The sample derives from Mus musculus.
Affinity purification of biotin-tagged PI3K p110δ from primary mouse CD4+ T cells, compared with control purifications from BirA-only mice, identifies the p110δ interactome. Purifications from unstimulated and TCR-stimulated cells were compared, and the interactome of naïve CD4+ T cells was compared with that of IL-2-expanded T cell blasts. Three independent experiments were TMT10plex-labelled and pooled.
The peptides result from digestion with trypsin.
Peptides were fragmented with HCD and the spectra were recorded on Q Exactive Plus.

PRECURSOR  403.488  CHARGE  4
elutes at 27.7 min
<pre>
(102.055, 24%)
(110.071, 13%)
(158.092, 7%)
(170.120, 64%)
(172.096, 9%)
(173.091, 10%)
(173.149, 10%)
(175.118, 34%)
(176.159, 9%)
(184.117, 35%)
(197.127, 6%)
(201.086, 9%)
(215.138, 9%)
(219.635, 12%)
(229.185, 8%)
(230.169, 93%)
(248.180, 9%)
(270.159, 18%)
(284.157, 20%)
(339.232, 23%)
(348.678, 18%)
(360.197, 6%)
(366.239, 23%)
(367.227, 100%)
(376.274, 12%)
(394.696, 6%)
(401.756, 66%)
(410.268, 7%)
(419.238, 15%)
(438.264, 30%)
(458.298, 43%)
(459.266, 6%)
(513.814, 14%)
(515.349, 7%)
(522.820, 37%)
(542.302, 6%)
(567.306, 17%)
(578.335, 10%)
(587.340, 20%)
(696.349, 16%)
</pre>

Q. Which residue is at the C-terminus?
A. That is arginine (R).

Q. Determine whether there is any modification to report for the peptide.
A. Yes, the peptide has a TMT 6/10/11-plex tag on the N-terminus and a TMT 6/10/11-plex tag on K9.

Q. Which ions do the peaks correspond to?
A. [(367.227, "b1+"), (230.169, "cleaved tag"), (401.756, "y5++"), (458.298, "y6++"), (522.820, "y7++"), (184.117, "b1++"), (175.118, "y1+"), (438.264, "b2+"), (102.055, "Imm-E"), (366.239, "y4++"), (339.232, "a1+"), (284.157, "b3++"), (587.340, "y8++"), (348.678, "b4++"), (567.306, "b3+"), (696.349, "b4+"), (513.814, "y7-H2O++"), (110.071, "Imm-H"), (219.635, "b2++"), (173.091, "int AE-CO"), (578.335, "y8-H2O++"), (201.086, "int AE"), (515.349, "y2-NH3+"), (410.268, "a2+"), (158.092, "y1-NH3+")]

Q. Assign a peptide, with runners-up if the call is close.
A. {"[+229.1629]-HAEELAAQK[+229.1629]R": "99%"}